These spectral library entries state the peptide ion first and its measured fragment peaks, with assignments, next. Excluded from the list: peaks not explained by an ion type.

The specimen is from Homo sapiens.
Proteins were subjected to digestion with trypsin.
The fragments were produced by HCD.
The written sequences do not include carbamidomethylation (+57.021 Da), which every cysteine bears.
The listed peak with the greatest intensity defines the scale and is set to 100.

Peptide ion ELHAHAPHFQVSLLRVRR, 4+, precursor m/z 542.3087
#1 110.072/46 immonium H
#2 120.081/24 immonium F
#3 175.119/42 y1
#4 181.110/10 HA-CO internal
#5 201.123/9 SL internal
#6 207.125/9 PH-CO internal
#7 209.104/48 HA internal
#8 215.139/31 a2
#9 235.119/8 PH internal
#10 251.150/6 LH internal
#11 276.134/6 FQ internal
#12 280.140/16 AHA internal
#13 362.182/23 b3-H2O
#14 380.193/19 b3
#15 433.223/17 b4-H2O
#16 438.217/12 b8-H2O^2
#17 447.223/7 b8^2
#18 470.952/12 y11^3
#19 471.288/13 y11^3 13C
#20 481.777/62 y16^4
#21 482.028/54 y16^4 13C
#22 499.832/15 y8^2
#23 503.305/14 y12^3
#24 510.051/8 y17^4
#25 526.981/7 y13^3
#26 537.806/92 precursor-H2O^4
#27 538.057/100 precursor-NH3^4
#28 554.856/5 y9-H2O^2
#29 555.352/7 y9-NH3^2
#30 563.862/27 y9^2
#31 572.669/23 y14^3
#32 596.347/24 y15^3
#33 628.387/10 y10-H2O^2
#34 628.888/16 y10-NH3^2
#35 637.398/49 y10^2
#36 641.316/14 b6-H2O
#37 642.035/14 y16^3
#38 659.320/8 b6
#39 705.925/14 y11^2
#40 734.384/9 b13^2
#41 745.437/15 y12-H2O^2
#42 745.942/17 y12-NH3^2
#43 754.452/49 y12^2
#44 781.458/6 y13-NH3^2
#45 789.967/19 y13^2
#46 858.494/8 y14^2
Probability: 99%

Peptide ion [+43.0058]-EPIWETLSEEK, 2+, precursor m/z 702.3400
#1 129.102/19 y1-H2O
#2 130.086/11 y1-NH3
#3 145.061/11 a1
#4 147.113/20 y1
#5 159.091/19 immonium W
#6 173.055/24 b1
#7 252.098/3 b2-H2O
#8 258.145/8 y2-H2O
#9 270.107/22 b2
#10 276.154/11 y2
#11 383.191/6 b3
#12 387.188/6 y3-H2O
#13 397.221/9 PIW internal
#14 405.199/3 y3
#15 492.230/22 y4
#16 526.268/9 PIWE internal
#17 605.314/9 y5
#18 616.314/14 y10^2
#19 616.815/14 y10^2 13C
#20 706.360/40 y6
#21 817.392/9 y7-H2O
#22 835.403/37 y7
#23 1004.467/5 y8-NH3
#24 1021.482/100 y8
#25 1134.571/14 y9
#26 1231.619/13 y10
Probability: 90%

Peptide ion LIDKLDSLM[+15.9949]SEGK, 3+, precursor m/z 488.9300
#1 129.103/100 y1-H2O
#2 130.087/8 y1-NH3
#3 147.113/18 y1
#4 186.125/6 y2-H2O
#5 187.108/4 y2-NH3
#6 199.181/96 a2
#7 204.135/37 y2
#8 227.176/14 b2
#9 315.166/6 y3-H2O
#10 333.177/5 y3
#11 348.158/4 SLM[+15.9949] internal
#12 357.214/17 IDK internal
#13 420.210/38 y4
#14 470.298/7 b4
#15 472.243/7 DKLD internal
#16 503.245/20 y5-CH4SO
#17 530.291/4 y10-CH4SO^2
#18 530.791/6 y10-CH4SO^2 13C
#19 562.290/21 y10^2
#20 567.244/34 y5
#21 587.804/16 y11-CH4SO^2
#22 588.304/17 y11-CH4SO^2 13C
#23 611.297/15 y11-NH3^2
#24 619.803/55 y11^2
#25 644.349/14 y12-CH4SO^2
#26 676.344/27 y12^2
#27 676.846/31 y12^2 13C
#28 680.333/5 y6
#29 767.355/18 y7
#30 785.446/15 b7
#31 818.395/22 y8-CH4SO
#32 882.388/46 y8
#33 995.486/31 y9
Probability: 99%

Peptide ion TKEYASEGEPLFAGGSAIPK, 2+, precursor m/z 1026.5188
#1 120.081/8 immonium F
#2 129.102/37 y1-H2O
#3 147.113/14 y1
#4 183.149/4 PL-CO internal
#5 211.145/3 PL internal
#6 212.140/5 b2-H2O
#7 213.124/3 b2-NH3
#8 226.155/16 y2-H2O
#9 230.150/20 b2
#10 244.165/100 y2
#11 265.119/4 EY-CO internal
#12 273.120/4 AGGS internal
#13 275.104/3 EY-H2O internal
#14 284.124/3 GEP internal
#15 293.114/4 EY internal
#16 341.181/10 b3-H2O
#17 346.141/3 EYA-H2O internal
#18 357.249/8 y3
#19 358.211/8 PLF internal
#20 359.192/24 b3
#21 364.150/6 EYA internal
#22 429.249/8 PLFA internal
#23 451.181/3 EYAS internal
#24 492.245/4 KEYA internal
#25 494.261/4 a4
#26 522.255/9 b4
#27 565.299/3 a5
#28 593.293/5 b5
#29 629.360/11 y7
#30 680.326/4 b6
#31 700.395/9 y8
#32 760.349/3 b15-H2O^2
#33 791.350/3 b7-H2O
#34 803.870/3 b16-H2O^2
#35 809.367/7 b7
#36 847.465/6 y9
#37 866.383/3 b8
#38 977.419/3 b9-H2O
#39 995.431/11 b9
#40 1057.603/23 y11
#41 1205.571/10 b11
#42 1243.666/13 y13
#43 1352.642/8 b12
#44 1372.696/4 y14
#45 1459.738/14 y15
#46 1530.760/4 y16
#47 1693.821/4 y17
#48 1695.760/5 b17
#49 1790.877/3 b18-H2O
#50 1808.844/4 b18
Probability: 99%